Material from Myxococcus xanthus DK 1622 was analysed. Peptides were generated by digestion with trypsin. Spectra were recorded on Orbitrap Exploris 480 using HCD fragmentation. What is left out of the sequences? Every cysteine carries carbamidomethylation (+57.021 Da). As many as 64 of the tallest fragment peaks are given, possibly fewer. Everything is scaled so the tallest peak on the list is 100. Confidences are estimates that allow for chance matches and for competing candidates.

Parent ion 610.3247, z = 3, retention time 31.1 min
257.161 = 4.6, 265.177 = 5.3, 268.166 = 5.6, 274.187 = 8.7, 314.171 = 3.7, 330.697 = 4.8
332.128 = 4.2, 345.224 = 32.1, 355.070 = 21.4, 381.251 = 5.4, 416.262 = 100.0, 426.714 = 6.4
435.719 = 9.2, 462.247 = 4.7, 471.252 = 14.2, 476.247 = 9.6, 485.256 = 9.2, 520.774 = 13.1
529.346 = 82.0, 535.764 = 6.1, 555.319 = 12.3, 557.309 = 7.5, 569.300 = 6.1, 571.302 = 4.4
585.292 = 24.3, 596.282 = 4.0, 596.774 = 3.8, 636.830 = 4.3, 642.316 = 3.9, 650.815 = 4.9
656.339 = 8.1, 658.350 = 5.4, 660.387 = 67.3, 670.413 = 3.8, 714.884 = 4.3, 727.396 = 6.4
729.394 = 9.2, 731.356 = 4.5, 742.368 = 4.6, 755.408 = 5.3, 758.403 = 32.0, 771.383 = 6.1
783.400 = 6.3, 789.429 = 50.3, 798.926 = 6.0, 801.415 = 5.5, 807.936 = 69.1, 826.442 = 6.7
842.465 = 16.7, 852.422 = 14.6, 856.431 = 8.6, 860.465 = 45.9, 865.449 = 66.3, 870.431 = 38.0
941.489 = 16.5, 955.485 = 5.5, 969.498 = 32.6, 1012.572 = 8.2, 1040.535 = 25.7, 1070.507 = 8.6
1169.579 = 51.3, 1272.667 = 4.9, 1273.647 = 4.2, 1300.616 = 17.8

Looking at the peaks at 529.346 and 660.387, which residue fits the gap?
Spacing 131.041 -> methionine (M), residue mass 131.040.

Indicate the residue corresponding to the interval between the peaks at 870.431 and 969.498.
Gap of 99.067 observed, consistent with residue mass 99.068 for valine (V).

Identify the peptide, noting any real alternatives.
VDVSRPESVAEMLAAVR
ID confidence: 99%
Alternatives: none

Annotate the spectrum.
416.26 y4, 529.35 y5, 807.94 y15²⁺, 660.39 y6, 865.45 y16²⁺, 1169.58 b11, 789.43 y7, 860.47 y8, 870.43 b8, 969.50 b9, 345.22 y3, 758.40 y14²⁺, 1040.54 b10, 585.29 b11²⁺, 1300.62 b12, 842.47 y8-H2O, 852.42 b8-H2O, 520.77 b10²⁺, 476.25 b9-H2O²⁺, 485.26 b9²⁺, 435.72 b8²⁺, 274.19 y2, 557.31 b5, 426.71 b8-H2O²⁺, 783.40 b7, 798.93 y15-H2O²⁺, 265.18 y5²⁺, 755.41 a7, 650.82 b12²⁺, 1272.67 y12, 330.70 y6²⁺, 257.16 y2-NH3, 714.88 y13²⁺, 636.83 y12²⁺, 332.13 internal AEM, 314.17 b3

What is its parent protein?
Polyketide synthase type I (MXAN_4300, Q1D4E8), residues 1109 to 1125.

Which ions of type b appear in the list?
b3, b5, b7, b8, b9, b10, b11 and b12.

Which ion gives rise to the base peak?
The peak at m/z 416.262 comes from y4, that is, the last 4 residues (AAVR), charge 1+.